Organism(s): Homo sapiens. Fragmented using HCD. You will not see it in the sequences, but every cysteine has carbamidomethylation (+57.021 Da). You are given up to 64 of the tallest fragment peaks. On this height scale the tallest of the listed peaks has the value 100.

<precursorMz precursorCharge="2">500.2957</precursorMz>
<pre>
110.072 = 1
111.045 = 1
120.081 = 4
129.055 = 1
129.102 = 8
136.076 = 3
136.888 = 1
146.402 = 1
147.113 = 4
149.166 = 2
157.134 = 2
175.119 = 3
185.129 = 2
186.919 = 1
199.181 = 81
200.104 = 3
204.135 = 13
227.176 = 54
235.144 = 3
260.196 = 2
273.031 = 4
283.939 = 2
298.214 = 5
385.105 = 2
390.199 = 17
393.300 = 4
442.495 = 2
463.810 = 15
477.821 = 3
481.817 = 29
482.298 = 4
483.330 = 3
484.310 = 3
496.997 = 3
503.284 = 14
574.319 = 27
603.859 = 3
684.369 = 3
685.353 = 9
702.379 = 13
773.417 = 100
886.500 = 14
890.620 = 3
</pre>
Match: ILAQALGEGK (confidence 99%)
PTMs: none; Molecular formula: C44H78N12O14; Mass error: +0.8 ppm; Backbone bonds with an ion: 8 of 9; Precursor neutral mass: 998.577 Da
Peak annotations: 129.102 [y1-H2O], 147.113 [y1], 157.134 [int(LA-CO)], 185.129 [int(LA)], 199.181 [a2], 200.104 [int(AQ)], 204.135 [y2], 227.176 [b2], 298.214 [b3], 390.199 [y4], 503.284 [y5], 574.319 [y6], 684.369 [y7-H2O], 685.353 [y7-NH3], 702.379 [y7], 773.417 [y8], 886.500 [y9]